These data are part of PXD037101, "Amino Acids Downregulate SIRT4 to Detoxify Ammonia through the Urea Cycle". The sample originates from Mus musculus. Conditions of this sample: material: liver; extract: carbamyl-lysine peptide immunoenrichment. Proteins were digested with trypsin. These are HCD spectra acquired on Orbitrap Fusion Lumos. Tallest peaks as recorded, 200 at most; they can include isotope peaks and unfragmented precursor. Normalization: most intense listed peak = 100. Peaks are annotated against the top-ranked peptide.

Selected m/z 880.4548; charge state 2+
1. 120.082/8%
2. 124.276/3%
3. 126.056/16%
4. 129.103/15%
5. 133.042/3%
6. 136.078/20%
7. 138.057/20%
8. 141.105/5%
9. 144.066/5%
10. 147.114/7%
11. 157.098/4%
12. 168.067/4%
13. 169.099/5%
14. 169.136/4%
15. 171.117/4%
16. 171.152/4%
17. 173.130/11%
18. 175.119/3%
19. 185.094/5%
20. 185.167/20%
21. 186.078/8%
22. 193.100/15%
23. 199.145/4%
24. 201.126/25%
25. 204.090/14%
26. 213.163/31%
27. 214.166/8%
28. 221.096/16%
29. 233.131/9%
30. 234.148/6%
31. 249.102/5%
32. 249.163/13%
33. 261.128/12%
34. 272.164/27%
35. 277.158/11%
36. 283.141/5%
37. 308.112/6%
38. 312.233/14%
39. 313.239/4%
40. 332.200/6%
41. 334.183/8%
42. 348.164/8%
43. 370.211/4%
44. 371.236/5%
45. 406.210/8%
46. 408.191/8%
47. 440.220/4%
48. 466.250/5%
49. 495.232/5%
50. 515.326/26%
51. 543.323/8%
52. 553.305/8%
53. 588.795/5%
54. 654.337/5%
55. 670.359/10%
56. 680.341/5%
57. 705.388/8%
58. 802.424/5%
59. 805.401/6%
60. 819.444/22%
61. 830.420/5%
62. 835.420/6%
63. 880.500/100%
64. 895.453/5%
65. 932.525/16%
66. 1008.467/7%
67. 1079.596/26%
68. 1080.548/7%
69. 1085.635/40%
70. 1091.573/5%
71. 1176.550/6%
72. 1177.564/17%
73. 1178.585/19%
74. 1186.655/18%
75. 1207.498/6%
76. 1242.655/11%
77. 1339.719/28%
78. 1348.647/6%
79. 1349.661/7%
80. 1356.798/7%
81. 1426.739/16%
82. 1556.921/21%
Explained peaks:
ion	m/z
y(1)	147.11
y(3)	332.20
y(6)	705.39
y(7)	819.44
y(8)	932.53
y(9)	1079.60
y(10)	1242.66
y(11)	1339.72
y(11)(2+)	670.36
y(12)	1426.74
b(2)	221.10
b(3)	334.18
y(1)-18	129.10
y(7)-17	802.42
a(2)	193.10
int(SPYF)	495.23
imm F	120.08
imm Y	136.08
Best match: GYISPYFINTSK[+57.0215]GQK
Confidence: 70%
Observed mass: 1758.895 Da